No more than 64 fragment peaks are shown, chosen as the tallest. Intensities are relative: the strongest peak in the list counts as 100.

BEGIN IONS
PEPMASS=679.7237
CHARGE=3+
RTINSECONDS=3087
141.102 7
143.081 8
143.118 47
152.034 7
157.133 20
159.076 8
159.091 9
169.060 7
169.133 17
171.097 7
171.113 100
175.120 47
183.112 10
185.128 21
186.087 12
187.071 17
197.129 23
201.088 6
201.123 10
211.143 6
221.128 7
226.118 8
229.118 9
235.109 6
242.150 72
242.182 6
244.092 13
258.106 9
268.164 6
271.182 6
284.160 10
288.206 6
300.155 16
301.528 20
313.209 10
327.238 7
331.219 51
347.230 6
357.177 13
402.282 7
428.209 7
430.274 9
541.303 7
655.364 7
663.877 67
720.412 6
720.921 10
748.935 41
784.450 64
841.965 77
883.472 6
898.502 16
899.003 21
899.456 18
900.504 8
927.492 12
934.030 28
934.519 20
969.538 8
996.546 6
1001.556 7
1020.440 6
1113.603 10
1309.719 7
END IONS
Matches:
1. VAALDAGLPVSVTGVQIDRR (prob. 99%)
Modified residues: none; Molecular formula: C88H153N27O28; Precursor mass error: +5.6 ppm; Backbone bonds with an ion: 10 of 19; Precursor neutral mass: 2036.149 Da
Ions assigned: 175.120 (y1); 331.219 (y2); 663.877 (y12++); 720.412 (y13++); 748.935 (y14++); 784.450 (y15++); 841.965 (y16++); 898.502 (y17++); 934.030 (y18++); 969.538 (y19++); 171.113 (b2); 242.150 (b3); 541.303 (b6); 313.209 (y2-H2O); 927.492 (y8-NH3); 1113.603 (y10-NH3); 1309.719 (y12-NH3); 655.364 (y12-NH3++); 143.118 (a2); 143.081 (AA internal); 157.133 (AL-CO internal); 159.076 (TG internal); 169.133 (PV-CO internal); 183.112 (VT-H2O internal); 185.128 (AL internal); 187.071 (DA internal); 197.129 (PV internal); 201.123 (VT internal); 211.143 (LP internal); 229.118 (LD internal); 244.092 (DAG internal); 268.164 (GLP internal); 284.160 (PVS internal); 300.155 (ALD internal); 357.177 (QID internal); 720.921 (y13++ M+1); 899.003 (y17++ M+1)

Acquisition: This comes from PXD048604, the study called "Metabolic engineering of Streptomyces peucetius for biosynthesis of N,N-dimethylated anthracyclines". The sample is from Streptomyces peucetius subsp. caesius. Cleavage enzyme: trypsin. These are HCD spectra acquired on Q Exactive HF.